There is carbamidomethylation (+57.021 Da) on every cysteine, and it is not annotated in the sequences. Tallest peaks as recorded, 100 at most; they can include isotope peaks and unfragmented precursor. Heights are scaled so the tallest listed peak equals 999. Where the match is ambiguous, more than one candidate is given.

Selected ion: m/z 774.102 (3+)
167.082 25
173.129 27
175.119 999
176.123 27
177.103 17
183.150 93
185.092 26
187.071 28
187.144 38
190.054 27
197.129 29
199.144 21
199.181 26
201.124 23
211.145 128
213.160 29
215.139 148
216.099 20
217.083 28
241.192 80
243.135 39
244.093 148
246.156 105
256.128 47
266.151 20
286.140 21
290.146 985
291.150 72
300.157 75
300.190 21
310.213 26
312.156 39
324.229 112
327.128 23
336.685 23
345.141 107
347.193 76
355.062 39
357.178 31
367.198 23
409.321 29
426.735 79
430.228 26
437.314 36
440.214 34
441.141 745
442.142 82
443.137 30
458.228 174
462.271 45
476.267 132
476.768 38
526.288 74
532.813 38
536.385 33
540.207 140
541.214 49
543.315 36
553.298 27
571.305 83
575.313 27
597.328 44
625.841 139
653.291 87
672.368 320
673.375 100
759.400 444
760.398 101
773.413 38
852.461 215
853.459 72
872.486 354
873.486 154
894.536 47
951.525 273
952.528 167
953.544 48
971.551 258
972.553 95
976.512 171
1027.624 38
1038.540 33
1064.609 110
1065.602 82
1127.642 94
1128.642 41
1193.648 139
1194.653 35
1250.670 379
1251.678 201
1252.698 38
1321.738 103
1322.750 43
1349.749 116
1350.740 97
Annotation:
175.119,y1 +R
246.156,y2 +A
575.313,y5 +SLE
672.368,y6 +P
336.685,y6++
759.400,y7 +S
872.486,y8 +L
971.551,y9 +V
1127.642,y11 +GV
852.461,b7
426.735,b7++
951.525,b8 +V
476.267,b8++
1064.609,b9 +L
532.813,b9++
1193.648,b10 +E
597.328,b10++
1250.670,b11 +G
625.841,b11++
1349.749,b12 +V
953.544,y9-H2O
241.192,a2
167.082,int. SP-H2O
173.129,int. LS-CO
185.092,int. SP
187.071,int. EG
199.144,int. VV
201.124,int. LS
213.160,int. VL
215.139,int. LE-CO
216.099,int. QD-CO
243.135,int. LE
244.093,int. QD
286.140,int. EGV
300.157,int. LEG
300.190,int. VLS
440.214,int. PQDV
553.298,int. PQDVL
176.123,y1 isotope
476.768,b8++ isotope
673.375,y6 isotope
760.398,y7 isotope
853.459,b7 isotope
873.486,y8 isotope
952.528,b8 isotope
972.553,y9 isotope
1128.642,y11 isotope
1194.653,b10 isotope
1251.678,b11 isotope
Candidate: [+42.0106]-LLSRPQDVLEGVVLSPSLEAR (prob. 60%)
Precursor neutral mass: 2319.284 Da

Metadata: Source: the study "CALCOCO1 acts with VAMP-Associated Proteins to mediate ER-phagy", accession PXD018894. Sample source (organism): Homo sapiens. GFP immunoprecipitation (µMACS), SDS-PAGE, in-gel reduction, alkylation and trypsin digestion, C18 tip cleanup; EASY-nLC1000 with 50 cm C18 EASY-Spray column, 50 min gradient; Q Exactive, data-dependent Top10. Sample details: strain: Flp-In T-REx HEK293; material: cell lysate; genotype: stable expression of EGFP-CALCOCO1; treatment: bait: EGFP-CALCOCO1; extract: GFP immunoprecipitate. The proteins underwent trypsin digestion. Spectra from Q Exactive, fragmentation method HCD.